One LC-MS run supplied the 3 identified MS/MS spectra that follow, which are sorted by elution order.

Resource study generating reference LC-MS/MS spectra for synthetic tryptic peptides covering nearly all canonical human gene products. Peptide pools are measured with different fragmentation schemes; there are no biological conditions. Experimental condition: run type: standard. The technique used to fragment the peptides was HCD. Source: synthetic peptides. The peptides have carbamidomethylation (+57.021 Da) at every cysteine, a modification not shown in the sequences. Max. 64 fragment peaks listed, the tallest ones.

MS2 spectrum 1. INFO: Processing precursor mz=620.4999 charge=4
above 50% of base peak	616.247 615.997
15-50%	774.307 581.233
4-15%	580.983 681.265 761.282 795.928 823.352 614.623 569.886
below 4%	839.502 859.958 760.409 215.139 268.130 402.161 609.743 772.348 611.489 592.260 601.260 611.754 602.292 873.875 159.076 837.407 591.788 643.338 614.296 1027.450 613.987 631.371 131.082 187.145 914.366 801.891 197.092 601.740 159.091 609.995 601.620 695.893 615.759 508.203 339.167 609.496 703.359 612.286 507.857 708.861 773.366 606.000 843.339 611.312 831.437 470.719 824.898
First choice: GTPKDGTDWCCWAHDHCYGR - 90%
Mods: only the fixed ones; Backbone bonds with an ion: 5 of 19; Neutral mass: 2477.970 Da; Stretches of unproven order: G1-T2, P3-D8, W12-R20
Fragment ions: y9^2+ (601.260) | y10^2+ (681.265) | y11^2+ (761.282) | y11^3+ (507.857) | y12^3+ (569.886) | y18^3+ (774.307) | y18^4+ (580.983) | b2 (159.076) | b8 (772.348) | b9-H2O^2+ (470.719) | a2 (131.082) | p-H2O^4+ (615.997) | p-NH3^4+ (616.247) | immonium W (159.091) | y18^4+ isotope (581.233)

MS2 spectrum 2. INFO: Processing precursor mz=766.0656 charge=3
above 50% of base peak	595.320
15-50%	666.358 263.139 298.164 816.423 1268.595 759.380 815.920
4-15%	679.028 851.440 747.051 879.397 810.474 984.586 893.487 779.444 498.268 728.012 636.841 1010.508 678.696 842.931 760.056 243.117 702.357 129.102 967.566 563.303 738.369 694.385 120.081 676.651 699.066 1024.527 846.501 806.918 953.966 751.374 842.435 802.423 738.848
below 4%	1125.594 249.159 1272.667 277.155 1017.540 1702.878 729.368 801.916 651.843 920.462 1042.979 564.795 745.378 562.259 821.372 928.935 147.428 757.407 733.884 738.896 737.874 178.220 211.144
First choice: PLQKITEPSMFMNLAPPPER - 90%
Mods: none; Backbone bonds with an ion: 9 of 19; Neutral mass: 2295.175 Da; Stretches of unproven order: P1-L2, Q3-E7, P8-M10, P17-R20
Fragment ions: y4 (498.268) | y5 (595.320) | y5^2+ (298.164) | y6 (666.358) | y7 (779.444) | y8 (893.487) | y9 (1024.527) | b2 (211.144) | b7 (810.474) | b10 (1125.594) | b10^2+ (563.303) | b11 (1272.667) | b11^2+ (636.841) | b12^2+ (702.357) | b13^2+ (759.380) | b14^2+ (815.920) | b15^2+ (851.440) | b14-H2O^2+ (806.918) | b15-H2O^2+ (842.435) | b15-NH3^2+ (842.931) | p-H2O^3+ (760.056) | immonium F (120.081) | b14^2+ isotope (816.423)

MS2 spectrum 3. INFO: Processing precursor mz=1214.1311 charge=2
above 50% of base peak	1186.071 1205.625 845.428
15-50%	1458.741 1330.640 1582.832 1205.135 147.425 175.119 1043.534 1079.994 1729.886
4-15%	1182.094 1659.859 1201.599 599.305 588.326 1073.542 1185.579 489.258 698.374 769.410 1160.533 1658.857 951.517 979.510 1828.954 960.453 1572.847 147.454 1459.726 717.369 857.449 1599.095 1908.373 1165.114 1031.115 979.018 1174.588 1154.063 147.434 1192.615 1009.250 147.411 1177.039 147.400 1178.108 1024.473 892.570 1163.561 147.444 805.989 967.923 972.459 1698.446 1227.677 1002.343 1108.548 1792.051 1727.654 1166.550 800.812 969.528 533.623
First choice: VLEEQVASLKEQLDQEVQWR - 99%
Mods: none; Backbone bonds with an ion: 15 of 19; Neutral mass: 2426.248 Da; Stretches of unproven order: V1-E3, S8-L9, Q18-W19
Fragment ions: y1 (175.119) | y3 (489.258) | y4 (588.326) | y5 (717.369) | y6 (845.428) | y7 (960.453) | y8 (1073.542) | y9 (1201.599) | y10 (1330.640) | y11 (1458.741) | y13 (1658.857) | y14 (1729.886) | y15 (1828.954) | y16^2+ (979.018) | y17^2+ (1043.534) | b5 (599.305) | b6 (698.374) | b7 (769.410) | b9 (969.528) | b14 (1582.832) | b9-H2O (951.517) | p-H2O^2+ (1205.135) | p-NH3^2+ (1205.625) | y13 isotope (1659.859)